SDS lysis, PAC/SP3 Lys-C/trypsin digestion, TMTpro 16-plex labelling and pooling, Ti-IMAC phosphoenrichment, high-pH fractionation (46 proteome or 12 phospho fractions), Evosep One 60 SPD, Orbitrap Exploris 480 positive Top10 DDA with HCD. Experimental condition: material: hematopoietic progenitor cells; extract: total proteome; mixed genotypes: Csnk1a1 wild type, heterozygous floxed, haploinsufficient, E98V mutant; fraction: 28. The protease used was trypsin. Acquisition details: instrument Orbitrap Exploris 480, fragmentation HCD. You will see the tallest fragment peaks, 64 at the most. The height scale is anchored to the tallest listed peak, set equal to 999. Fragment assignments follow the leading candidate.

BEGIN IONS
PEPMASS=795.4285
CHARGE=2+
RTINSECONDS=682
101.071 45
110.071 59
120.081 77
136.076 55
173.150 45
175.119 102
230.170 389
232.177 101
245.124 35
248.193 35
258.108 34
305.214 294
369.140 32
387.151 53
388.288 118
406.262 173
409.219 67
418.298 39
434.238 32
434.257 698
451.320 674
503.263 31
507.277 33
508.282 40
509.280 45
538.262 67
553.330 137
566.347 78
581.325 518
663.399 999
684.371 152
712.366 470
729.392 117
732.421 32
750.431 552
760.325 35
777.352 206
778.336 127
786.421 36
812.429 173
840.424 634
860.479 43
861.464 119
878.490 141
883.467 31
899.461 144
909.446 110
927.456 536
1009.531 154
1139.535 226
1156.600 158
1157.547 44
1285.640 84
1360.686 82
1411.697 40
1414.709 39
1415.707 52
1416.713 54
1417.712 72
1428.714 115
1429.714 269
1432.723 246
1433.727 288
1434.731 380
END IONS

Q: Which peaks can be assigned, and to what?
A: y1 +K[TMTpro] at 451.320 | y2 +D at 566.347 | y3 +P at 663.399 | y4 +S at 750.431 | y5 +Q at 878.490 | y6 +M at 1009.531 | y7 +F at 1156.600 | b1 +[TMTpro]-E at 434.257 | b2 +F at 581.325 | b3 +M at 712.366 | b4 +Q at 840.424 | b5 +S at 927.456 | b7 +PD at 1139.535 | y4-H2O at 732.421 | y5-H2O at 860.479 | y5-NH3 at 861.464 | b5-H2O at 909.446 | a1 at 406.262 | a2 at 553.330 | a3 at 684.371 | a4 at 812.429 | a5 at 899.461 | p-H2O++ at 786.421 | imm(Q) at 101.071 | imm(F) at 120.081 | intact tag at 305.214

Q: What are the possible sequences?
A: [TMTpro]-EFMQSPDK[TMTpro], secure, 99%

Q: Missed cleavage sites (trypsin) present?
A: Zero missed sites.

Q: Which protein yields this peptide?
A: Proton-activated chloride channel (Pacc1, Q9D771), residues 209 to 216.